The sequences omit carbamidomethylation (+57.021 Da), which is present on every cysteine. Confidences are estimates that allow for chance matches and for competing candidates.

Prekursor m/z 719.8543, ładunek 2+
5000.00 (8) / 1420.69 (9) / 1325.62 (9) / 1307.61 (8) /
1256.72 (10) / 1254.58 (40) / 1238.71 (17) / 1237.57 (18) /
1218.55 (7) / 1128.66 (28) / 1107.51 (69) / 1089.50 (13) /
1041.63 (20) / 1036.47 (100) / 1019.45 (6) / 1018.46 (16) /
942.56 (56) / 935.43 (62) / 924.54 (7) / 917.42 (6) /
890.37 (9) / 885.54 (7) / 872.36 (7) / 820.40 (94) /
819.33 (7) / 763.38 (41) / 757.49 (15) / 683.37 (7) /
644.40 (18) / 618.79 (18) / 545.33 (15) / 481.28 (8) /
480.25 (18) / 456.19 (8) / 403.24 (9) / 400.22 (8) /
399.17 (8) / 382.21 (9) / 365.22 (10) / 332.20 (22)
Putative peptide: LAFATDGPWDFAK
Probability correct: 99%
Mods: none
Formula: C69H95N15O19
Share of listed intensity explained: 66%
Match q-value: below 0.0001
Protein match: Exonuclease domain-containing protein (XAT740_LOCUS16536, A0A814LJ70)
Order taken from the database: P8-W9, F11-K13
Explained peaks: 332.20 -> b3 | 365.22 -> y3 | 399.17 -> internal PWD | 403.24 -> b4 | 456.19 -> internal DGPW | 480.25 -> y4 | 618.79 -> y11-H2O++ | 763.38 -> y6 | 820.40 -> y7 | 917.42 -> y8-H2O | 935.43 -> y8 | 1018.46 -> y9-H2O | 1019.45 -> y9-NH3 | 1036.47 -> y9 | 1089.50 -> y10-H2O | 1107.51 -> y10 | 1254.58 -> y11 | 1307.61 -> y12-H2O | 1325.62 -> y12

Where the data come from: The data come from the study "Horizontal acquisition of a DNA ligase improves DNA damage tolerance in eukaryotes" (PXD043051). Sample: Adineta vaga. The sample: material: whole animal soluble protein extract. Digested with trypsin. Acquisition instrument: timsTOF Pro.